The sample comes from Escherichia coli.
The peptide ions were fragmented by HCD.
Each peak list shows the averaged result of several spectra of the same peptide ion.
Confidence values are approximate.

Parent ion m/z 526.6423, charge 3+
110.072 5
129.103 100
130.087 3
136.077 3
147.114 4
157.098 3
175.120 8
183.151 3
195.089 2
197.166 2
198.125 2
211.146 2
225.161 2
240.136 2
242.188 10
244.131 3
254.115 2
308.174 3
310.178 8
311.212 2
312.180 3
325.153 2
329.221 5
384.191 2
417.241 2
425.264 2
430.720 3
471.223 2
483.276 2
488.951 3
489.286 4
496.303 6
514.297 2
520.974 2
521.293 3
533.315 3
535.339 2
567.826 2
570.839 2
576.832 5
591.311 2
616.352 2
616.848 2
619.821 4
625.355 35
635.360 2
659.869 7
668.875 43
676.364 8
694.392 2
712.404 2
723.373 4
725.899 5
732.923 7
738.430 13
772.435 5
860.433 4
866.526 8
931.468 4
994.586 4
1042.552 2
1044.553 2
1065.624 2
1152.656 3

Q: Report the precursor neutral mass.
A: It comes to 1576.905 Da, via (m/z − 1.00728) × 3.

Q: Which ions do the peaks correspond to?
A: 668.875 y12 2+; 738.430 y6; 242.188 b2; 175.120 y1; 866.526 y7; 732.923 y13 2+; 659.869 y12-H2O 2+; 496.303 y4; 576.832 y10 2+; 110.072 imm. H; 329.221 b3; 994.586 y8; 489.286 y8-NH3 2+; 533.315 y9 2+; 312.180 y2; 488.951 y13 3+; 1152.656 y10; 1065.624 y9; 616.848 y11-NH3 2+; 425.264 y3; 384.191 internal PSAQ; 712.404 b7; 616.352 y11-H2O 2+; 694.392 b7-H2O; 520.974 precursor-NH3 3+; 567.826 y10-H2O 2+; 417.241 y11 3+; 311.212 b3-H2O; 225.161 b2-NH3

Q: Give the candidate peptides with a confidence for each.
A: IKSPSAQKLEALHR (99%)